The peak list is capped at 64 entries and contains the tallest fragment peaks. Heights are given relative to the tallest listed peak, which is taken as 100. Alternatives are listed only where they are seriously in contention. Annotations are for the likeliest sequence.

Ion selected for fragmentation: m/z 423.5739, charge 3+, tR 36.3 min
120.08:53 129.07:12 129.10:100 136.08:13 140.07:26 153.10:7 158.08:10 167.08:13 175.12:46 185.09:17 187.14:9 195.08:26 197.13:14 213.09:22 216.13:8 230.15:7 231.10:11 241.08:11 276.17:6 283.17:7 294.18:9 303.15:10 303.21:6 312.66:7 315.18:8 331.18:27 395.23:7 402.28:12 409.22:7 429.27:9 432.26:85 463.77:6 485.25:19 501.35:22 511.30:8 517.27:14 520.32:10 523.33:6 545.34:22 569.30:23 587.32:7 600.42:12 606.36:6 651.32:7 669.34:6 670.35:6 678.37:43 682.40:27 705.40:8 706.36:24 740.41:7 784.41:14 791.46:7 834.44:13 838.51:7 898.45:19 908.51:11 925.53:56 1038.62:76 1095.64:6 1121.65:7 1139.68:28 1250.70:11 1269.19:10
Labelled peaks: y1 = 175.12, b2-H2O = 213.09, b2 = 231.10, y2 = 276.17, y4 = 432.26, y9-NH3²⁺ = 511.30, y5 = 545.34, b5-H2O = 569.30, b5 = 587.32, y6 = 682.40, b6-H2O = 706.36, y7 = 838.51, y8-NH3 = 908.51, y8 = 925.53, y9 = 1038.62, y10-H2O = 1121.65
Shortlist:
#1 ETLSRHIGVTR - very high
PTMs: none
Bonds covered: 8 of 10
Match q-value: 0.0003
Protein match: Piezo-type mechanosensitive ion channel component 1 (PIEZO1, Q92508)
Location: 99-109
Protein's organism: Homo sapiens
Measured neutral mass: 1267.700 Da
Order not shown by the fragments: E1-T2, G8-V9

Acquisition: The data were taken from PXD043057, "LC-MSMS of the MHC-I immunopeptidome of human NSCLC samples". The specimen is from Homo sapiens. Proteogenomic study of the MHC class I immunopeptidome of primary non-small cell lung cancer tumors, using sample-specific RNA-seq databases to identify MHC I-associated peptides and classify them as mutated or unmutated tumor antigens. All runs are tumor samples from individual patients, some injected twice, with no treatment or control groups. Frozen tumor tissue homogenized in CHAPS lysis buffer; MHC I complexes immunoprecipitated with W6/32 antibody beads, acid-eluted, peptides desalted on C18 stage tips; label-free nanoLC-MS/MS (C18, positive mode) on Q Exactive HF or Orbitrap Exploris 480. Experimental condition: material: lung tumor tissue; clinical group: non-small cell lung carcinoma; extract: MHC class I immunoprecipitation (W6/32), eluted peptides. Digestion protocol: none (no protease).